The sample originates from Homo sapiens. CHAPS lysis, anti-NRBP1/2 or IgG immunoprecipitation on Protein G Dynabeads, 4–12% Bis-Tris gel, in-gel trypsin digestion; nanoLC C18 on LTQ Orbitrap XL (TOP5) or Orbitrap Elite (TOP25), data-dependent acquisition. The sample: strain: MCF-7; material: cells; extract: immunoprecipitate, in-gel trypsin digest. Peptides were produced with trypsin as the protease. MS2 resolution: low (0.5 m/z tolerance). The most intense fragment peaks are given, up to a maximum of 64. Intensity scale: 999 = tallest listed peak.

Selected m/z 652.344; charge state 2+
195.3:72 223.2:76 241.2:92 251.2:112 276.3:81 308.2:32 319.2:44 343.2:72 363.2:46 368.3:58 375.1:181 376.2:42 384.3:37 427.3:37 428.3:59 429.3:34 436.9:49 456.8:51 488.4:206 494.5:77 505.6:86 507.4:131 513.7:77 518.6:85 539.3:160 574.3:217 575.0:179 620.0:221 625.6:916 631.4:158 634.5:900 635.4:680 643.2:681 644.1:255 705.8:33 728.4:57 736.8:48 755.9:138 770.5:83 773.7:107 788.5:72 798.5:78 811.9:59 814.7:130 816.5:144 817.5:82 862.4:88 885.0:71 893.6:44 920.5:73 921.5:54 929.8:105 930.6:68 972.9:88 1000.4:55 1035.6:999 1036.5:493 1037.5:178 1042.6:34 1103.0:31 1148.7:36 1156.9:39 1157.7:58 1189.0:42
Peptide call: [Acetyl]-LLDM[Oxidation]DGIIVEK (80%)
Precursor neutral mass: 1302.673 Da
Identified fragments: a2 241.2, b2-18 251.2, y2 276.3, y3 375.1, y3+i 376.2, b3 384.3, y4 488.4, y9(2+) 518.6, y10(2+) 575.0, prec-18(2+) 643.2, y7 773.7, a7 788.5, b7-18 798.5, b7 816.5, b7+i 817.5, y8 920.5, y8+i 921.5, b8 929.8, b8+i 930.6, y9 1035.6, y9+i 1036.5, y10 1148.7, b10 1157.7